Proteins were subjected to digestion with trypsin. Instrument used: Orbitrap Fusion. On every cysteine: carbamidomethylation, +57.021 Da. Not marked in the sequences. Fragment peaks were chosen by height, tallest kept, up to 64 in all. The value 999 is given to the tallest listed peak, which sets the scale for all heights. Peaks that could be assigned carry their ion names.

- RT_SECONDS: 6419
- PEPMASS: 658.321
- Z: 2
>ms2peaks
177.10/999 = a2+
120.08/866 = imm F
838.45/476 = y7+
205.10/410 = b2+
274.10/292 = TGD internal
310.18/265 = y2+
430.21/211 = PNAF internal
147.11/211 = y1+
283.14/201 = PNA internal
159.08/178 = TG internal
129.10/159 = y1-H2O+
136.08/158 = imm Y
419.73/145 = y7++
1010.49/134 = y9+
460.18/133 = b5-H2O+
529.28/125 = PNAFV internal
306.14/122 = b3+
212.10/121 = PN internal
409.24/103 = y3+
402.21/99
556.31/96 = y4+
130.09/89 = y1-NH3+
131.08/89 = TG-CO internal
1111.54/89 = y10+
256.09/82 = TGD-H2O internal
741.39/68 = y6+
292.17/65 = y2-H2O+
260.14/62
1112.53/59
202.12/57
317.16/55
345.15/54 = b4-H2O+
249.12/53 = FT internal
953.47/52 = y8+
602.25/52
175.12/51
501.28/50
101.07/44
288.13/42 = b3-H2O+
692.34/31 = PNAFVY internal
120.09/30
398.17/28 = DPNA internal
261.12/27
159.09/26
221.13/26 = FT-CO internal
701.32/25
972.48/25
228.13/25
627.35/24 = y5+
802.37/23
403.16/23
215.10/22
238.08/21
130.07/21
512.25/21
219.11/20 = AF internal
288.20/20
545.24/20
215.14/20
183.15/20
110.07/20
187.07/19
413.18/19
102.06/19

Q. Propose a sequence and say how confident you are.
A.
1. GFTGDPNAFVYK (confidence 0.99)

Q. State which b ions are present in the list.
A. b2 and b3.

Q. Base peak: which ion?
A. The peak at m/z 177.10 comes from a2+, that is, the first 2 residues (GF), charge 1+, minus CO.

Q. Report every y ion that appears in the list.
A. y1, y2, y3, y4, y5, y6, y7, y8, y9 and y10.

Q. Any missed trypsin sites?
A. It has none.